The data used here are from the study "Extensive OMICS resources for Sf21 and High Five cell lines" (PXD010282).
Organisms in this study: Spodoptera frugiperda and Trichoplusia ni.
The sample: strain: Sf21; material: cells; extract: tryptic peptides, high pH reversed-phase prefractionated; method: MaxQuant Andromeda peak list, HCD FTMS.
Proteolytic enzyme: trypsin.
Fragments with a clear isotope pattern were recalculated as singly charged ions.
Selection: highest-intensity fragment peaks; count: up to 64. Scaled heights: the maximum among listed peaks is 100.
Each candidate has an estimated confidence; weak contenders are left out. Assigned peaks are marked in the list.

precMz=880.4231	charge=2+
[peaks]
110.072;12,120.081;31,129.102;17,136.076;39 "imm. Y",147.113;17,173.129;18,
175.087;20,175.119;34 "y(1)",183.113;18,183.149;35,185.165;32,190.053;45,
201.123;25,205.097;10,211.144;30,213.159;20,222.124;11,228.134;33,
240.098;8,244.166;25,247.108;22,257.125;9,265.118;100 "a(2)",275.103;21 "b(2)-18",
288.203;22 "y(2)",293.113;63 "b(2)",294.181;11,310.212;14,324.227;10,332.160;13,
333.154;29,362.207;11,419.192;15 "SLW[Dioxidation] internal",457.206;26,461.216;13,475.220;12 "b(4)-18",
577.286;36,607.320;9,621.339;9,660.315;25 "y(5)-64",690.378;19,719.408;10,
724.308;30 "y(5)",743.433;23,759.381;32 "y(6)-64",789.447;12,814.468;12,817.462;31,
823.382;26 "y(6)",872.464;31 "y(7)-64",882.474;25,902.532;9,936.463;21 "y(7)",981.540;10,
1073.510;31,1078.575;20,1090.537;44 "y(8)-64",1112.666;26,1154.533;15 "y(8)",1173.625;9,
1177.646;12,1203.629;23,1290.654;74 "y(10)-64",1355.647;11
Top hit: EYLSLW[Dioxidation]LVM[Oxidation]C[Carbamidomethyl]EIR (prob. 90%)
Mods: dioxidation on W6, oxidation on M9 and carbamidomethylation on C10 | Chemical formula: C78H122N18O24S2 | Calculated mass: 1758.8321 Da | Neutral mass: 1758.832 Da | Order not shown by the fragments: E1-Y2, L3-L5, M9-E11